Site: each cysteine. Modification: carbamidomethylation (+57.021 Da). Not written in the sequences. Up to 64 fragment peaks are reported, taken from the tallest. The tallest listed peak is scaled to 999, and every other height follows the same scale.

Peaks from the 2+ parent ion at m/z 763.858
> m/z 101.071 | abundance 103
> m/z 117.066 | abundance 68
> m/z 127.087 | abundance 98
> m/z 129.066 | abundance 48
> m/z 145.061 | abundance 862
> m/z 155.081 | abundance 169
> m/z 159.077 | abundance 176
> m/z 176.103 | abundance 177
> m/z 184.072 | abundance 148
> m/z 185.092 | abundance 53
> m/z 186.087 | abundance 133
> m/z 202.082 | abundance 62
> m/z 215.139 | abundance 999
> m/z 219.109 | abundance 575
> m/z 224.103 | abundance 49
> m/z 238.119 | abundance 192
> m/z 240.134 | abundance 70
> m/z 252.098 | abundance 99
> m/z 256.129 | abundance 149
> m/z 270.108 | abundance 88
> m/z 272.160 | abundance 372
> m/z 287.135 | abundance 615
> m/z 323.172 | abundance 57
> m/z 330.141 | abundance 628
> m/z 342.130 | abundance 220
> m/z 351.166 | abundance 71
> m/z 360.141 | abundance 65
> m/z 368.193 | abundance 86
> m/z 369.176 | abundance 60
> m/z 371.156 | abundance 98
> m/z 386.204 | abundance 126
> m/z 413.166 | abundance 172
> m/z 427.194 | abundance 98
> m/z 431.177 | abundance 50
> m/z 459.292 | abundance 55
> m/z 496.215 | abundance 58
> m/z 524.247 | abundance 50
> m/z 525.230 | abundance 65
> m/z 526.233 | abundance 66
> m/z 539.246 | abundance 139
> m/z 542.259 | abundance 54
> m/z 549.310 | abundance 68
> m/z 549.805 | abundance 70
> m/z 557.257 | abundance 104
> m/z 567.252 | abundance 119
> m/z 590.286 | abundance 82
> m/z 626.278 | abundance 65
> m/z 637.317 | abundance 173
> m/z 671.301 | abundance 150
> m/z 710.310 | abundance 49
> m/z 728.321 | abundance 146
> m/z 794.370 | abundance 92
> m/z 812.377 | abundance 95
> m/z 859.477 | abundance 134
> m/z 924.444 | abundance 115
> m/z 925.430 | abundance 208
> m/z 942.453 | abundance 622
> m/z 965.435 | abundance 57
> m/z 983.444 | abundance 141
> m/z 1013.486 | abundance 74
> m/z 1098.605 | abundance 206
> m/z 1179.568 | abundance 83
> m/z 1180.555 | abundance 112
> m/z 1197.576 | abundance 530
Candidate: [Carbamyl]-TGQPSAPGDTSVNGPV (prob. 99%)
Mods: carbamylation on the N-terminus | Chemical formula: C62H99N19O26 | Monoisotopic mass: 1525.7009 Da | Matched intensity: 62% | Backbone bonds with an ion: 9 of 15 | Source protein: Serine/threonine-protein phosphatase 6 regulatory subunit 3 (PPP6R3, Q5H9R7) | Species: Homo sapiens | Order not fixed by the main ion series: P7-V12, P15-V16
Explained peaks:
215.14  y2
272.16  y3
386.20  y4
942.45  y10
1013.49  y11
1197.58  y13
145.06  b1
202.08  b2
330.14  b3
427.19  b4
368.19  y4-H2O
369.18  y4-NH3
924.44  y10-H2O
925.43  y10-NH3
1179.57  y13-H2O
1180.56  y13-NH3
184.07  b2-H2O
496.22  b5-H2O
567.25  b6-H2O
117.07  a1
127.09  internal PG-CO
155.08  internal PG
159.08  internal SA
185.09  internal PS
186.09  internal GQ
238.12  internal PSA-H2O
256.13  internal PSA
270.11  internal PGD
371.16  internal PGDT
525.23  internal PSAPGD
557.26  internal PGDTSV
101.07  imm Q

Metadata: Origin (species): Homo sapiens. Recorded for this sample: material: cells; strain: 143B.TK- and its rho0 derivative (mixed); method: SILAC labelling, Q Exactive; silac mix: rho0 cells versus parental 143B.TK- cells. MS2 fragmentation method: HCD.